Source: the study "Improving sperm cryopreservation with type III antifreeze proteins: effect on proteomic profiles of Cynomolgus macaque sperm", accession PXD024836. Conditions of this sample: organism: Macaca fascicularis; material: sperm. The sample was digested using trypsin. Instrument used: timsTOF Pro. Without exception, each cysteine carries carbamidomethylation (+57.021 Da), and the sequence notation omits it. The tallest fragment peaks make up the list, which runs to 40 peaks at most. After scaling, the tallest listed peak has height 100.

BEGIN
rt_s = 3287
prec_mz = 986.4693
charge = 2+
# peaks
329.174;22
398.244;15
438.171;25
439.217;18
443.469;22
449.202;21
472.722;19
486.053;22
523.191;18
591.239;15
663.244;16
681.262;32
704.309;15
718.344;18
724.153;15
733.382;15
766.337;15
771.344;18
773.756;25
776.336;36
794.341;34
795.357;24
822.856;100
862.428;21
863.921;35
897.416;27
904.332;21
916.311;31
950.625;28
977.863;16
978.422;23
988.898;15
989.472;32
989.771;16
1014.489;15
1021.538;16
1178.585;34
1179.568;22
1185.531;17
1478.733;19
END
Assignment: TFGCGSAIASSSLATEWVK - 90%
PTMs: only the fixed ones
Formula: C86H134N22O29S
Calculated mass: 1970.9408 Da
Precursor mass error: -8.5 ppm
Explained intensity: 20%
Backbone bonds with an ion: 4 of 18
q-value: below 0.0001
Peak assignments: 523.191 is b(5), 663.244 is b(7)-H2O, 681.262 is b(7), 733.382 is y(6), 776.336 is b(8)-H2O, 794.341 is b(8), 1178.585 is y(11)